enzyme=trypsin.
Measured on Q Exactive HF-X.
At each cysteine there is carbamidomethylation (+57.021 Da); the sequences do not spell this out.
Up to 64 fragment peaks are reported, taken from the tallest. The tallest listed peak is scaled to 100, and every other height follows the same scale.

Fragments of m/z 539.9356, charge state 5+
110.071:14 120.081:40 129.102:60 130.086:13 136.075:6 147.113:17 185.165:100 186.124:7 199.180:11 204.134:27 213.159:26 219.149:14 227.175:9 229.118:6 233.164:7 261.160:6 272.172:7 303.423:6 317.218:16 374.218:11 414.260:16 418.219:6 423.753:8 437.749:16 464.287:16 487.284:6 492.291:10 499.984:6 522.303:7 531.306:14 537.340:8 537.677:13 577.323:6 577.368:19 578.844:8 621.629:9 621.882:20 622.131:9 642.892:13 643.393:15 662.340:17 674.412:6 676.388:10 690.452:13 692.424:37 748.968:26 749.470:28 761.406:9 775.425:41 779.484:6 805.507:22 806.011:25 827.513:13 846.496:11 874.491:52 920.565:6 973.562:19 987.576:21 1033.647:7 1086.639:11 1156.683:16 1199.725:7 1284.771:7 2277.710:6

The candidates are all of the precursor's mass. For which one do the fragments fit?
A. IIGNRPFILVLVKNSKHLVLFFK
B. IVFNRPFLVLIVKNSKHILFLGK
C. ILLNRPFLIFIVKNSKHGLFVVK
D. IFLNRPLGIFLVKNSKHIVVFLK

(B)

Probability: 0.99
Identified fragments: Imm-H (110.07); Imm-F (120.08); y(1)-H2O (129.10); y(1)-NH3 (130.09); y(1) (147.11); a(2) (185.17); y(2)-H2O (186.12); int LI-CO (199.18); y(2) (204.13); b(2) (213.16); int LI (227.18); int FL-CO (233.16); int FL (261.16); y(3) (317.22); y(7)++ (414.26); int FNR (418.22); b(7)++ (437.75); y(4) (464.29); y(14)+++ (537.34); y(14)+++ isotope (537.68); y(5) (577.37); y(10)++ (578.84); y(11)++ (642.89); y(11)++ isotope (643.39); y(6) (690.45); y(12)++ (692.42); y(13)++ (748.97); y(13)++ isotope (749.47); y(20)+++ (779.48); y(14)++ (805.51); y(14)++ isotope (806.01); y(7) (827.51); a(7) (846.50); b(7) (874.49); b(8) (987.58); y(18)++ (1033.65); b(9) (1086.64); y(10) (1156.68); b(10) (1199.73); y(11) (1284.77)